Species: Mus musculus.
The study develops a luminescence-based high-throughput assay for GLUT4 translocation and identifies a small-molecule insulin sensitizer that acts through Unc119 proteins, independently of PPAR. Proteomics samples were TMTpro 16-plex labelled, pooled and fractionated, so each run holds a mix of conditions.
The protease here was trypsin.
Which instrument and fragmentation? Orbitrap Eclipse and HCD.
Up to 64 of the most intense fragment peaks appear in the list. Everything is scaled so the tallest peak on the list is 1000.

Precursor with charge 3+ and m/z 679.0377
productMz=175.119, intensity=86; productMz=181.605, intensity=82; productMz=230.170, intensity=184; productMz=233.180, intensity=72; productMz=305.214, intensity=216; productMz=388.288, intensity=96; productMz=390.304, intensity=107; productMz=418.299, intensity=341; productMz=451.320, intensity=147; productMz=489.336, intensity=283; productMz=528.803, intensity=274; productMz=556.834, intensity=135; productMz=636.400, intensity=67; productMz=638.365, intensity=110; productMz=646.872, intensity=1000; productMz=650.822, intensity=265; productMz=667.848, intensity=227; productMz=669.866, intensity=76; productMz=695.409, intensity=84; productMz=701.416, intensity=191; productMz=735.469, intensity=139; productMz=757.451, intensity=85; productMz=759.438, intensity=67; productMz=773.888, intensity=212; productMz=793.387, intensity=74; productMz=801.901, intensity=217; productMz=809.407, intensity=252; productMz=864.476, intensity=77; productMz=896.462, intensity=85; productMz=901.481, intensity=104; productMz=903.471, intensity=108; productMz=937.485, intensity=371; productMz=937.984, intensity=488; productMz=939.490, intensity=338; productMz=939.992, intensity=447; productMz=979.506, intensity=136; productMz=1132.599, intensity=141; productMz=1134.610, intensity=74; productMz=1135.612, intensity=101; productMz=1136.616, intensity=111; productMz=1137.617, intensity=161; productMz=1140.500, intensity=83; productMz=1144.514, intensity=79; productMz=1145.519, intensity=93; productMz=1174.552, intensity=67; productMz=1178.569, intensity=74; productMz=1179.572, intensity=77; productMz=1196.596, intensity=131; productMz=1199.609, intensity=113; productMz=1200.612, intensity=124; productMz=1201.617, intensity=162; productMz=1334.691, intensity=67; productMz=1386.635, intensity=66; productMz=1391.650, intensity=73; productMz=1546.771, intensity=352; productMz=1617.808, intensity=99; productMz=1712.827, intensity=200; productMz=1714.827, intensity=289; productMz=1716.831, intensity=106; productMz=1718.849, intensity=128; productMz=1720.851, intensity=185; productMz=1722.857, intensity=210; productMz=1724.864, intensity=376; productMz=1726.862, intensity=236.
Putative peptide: (+304.21)-LAPDYDALDVANK(+304.21) with a sodium ion in place of a proton (+21.982 Da); the site is not settled [fairly confident, 90%]
Protein: Large ribosomal subunit protein uL23 (Rpl23a, P62751); Taxon: Mus musculus; Precursor neutral mass: 2034.091 Da
Identified fragments:
y11	1546.771
b1	418.299
b2	489.336
y7²⁺	528.803
y12²⁺	809.407
y9²⁺	667.848
tag ion	305.214
y11²⁺	773.888
b4	701.416
y1	451.320
y4	735.469
b6	979.506
a1	390.304
y12	1617.808
b5	864.476
y3	636.400
y9	1334.691